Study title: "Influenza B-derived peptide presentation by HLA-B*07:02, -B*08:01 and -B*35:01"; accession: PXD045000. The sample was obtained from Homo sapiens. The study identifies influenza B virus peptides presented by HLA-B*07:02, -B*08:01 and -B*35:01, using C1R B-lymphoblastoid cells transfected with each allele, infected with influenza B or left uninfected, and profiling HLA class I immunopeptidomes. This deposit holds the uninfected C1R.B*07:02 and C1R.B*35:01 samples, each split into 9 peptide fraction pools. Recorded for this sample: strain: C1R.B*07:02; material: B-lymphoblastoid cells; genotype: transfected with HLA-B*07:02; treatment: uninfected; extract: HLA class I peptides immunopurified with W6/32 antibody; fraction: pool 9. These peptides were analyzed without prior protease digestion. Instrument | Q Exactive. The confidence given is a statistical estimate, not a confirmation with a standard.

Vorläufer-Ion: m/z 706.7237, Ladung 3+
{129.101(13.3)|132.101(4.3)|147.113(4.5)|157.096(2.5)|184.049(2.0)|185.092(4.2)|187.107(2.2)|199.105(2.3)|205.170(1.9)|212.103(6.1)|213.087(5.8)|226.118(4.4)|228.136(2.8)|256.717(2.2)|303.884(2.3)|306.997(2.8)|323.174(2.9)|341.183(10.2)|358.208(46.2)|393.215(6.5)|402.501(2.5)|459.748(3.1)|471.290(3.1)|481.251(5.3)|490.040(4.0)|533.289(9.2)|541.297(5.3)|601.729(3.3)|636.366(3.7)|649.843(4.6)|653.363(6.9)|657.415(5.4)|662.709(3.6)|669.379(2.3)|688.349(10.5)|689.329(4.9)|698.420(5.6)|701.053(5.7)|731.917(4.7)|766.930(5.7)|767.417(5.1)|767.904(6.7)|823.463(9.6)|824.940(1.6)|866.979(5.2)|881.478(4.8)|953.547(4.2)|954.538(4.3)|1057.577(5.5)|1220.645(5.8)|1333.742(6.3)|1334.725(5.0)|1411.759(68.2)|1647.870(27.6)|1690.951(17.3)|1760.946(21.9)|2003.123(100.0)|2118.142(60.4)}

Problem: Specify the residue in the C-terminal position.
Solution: Lysine [K].

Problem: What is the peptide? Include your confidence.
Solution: DPSKLDSGKELHINLIPNK (very strong, 99%)

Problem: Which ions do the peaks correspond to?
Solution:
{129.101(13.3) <y1-18>|132.101(4.3) <?>|147.113(4.5) <y1>|157.096(2.5) <?>|184.049(2.0) <?>|185.092(4.2) <a2>|187.107(2.2) <?>|199.105(2.3) <?>|205.170(1.9) <?>|212.103(6.1) <int. PN>|213.087(5.8) <b2>|226.118(4.4) <?>|228.136(2.8) <int. IN>|256.717(2.2) <?>|303.884(2.3) <?>|306.997(2.8) <?>|323.174(2.9) <?>|341.183(10.2) <y3-17>|358.208(46.2) <y3>|393.215(6.5) <?>|402.501(2.5) <?>|459.748(3.1) <?>|471.290(3.1) <y4>|481.251(5.3) <?>|490.040(4.0) <?>|533.289(9.2) <?>|541.297(5.3) <b5>|601.729(3.3) <?>|636.366(3.7) <?>|649.843(4.6) <?>|653.363(6.9) <?>|657.415(5.4) <?>|662.709(3.6) <?>|669.379(2.3) <?>|688.349(10.5) <?>|689.329(4.9) <?>|698.420(5.6) <y6>|701.053(5.7) <precursor-17^3>|731.917(4.7) <y13^2>|766.930(5.7) <?>|767.417(5.1) <?>|767.904(6.7) <b14^2>|823.463(9.6) <?>|824.940(1.6) <?>|866.979(5.2) <?>|881.478(4.8) <?>|953.547(4.2) <y17^2>|954.538(4.3) <?>|1057.577(5.5) <?>|1220.645(5.8) <?>|1333.742(6.3) <?>|1334.725(5.0) <?>|1411.759(68.2) <?>|1647.870(27.6) <b15>|1690.951(17.3) <y15>|1760.946(21.9) <b16>|2003.123(100.0) <y18>|2118.142(60.4) <precursor>}

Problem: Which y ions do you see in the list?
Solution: y1, y3, y4, y6, y13, y15, y17 and y18.

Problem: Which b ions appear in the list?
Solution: b2, b5, b14, b15 and b16.

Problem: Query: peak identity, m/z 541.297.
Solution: The peak at m/z 541.297 is assigned to b5, which represents the first 5 residues (DPSKL), charge 1+.

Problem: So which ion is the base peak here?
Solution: At m/z 2003.123: y18, corresponding to the last 18 residues (PSKLDSGKELHINLIPNK), charge 1+.